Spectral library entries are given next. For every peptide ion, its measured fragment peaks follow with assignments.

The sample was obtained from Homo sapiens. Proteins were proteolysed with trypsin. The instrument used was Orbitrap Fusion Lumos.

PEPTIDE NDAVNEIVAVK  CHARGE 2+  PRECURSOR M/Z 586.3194
101.071|6
120.081|6
129.102|8 (y1-H2O)
130.086|7 (y1-NH3)
136.076|17
143.118|6 (int. AV-CO)
147.113|26 (y1)
171.113|6 (int. AV)
175.119|7
184.072|16
185.056|12
187.071|6 (int. DA)
187.108|9
197.128|6
202.083|28 (a2)
213.050|8 (b2-NH3)
215.103|11
215.139|38 (int. EI-CO)
216.098|20 (int. NE-CO)
225.123|7 (int. EI-H2O)
230.077|100 (b2)
242.078|5
243.134|42 (int. EI)
244.094|10 (int. NE)
246.181|15 (y2)
260.199|6
273.119|6 (a3)
283.104|5 (b3-H2O)
284.089|17 (b3-NH3)
299.141|15
301.115|92 (b3)
317.219|33 (y3)
338.209|8
343.163|7 (int. VNE)
356.218|9
357.178|15 (int. NEI)
396.217|5
400.183|6 (b4)
416.286|23 (y4)
456.246|14 (int. VNEI)
467.248|5
485.265|8
504.255|31
527.286|12
528.299|7
529.370|16 (y5)
575.290|45
598.352|6
626.358|12
658.412|13 (y6)
688.378|38
755.433|6 (y7-NH3)
758.420|12
772.458|87 (y7)
817.418|35
829.441|7
845.458|10
846.463|12
871.528|52 (y8)
930.503|28
942.565|43 (y9)
1009.525|6
1057.583|7 (y10)
1067.585|19
How sure: 0.99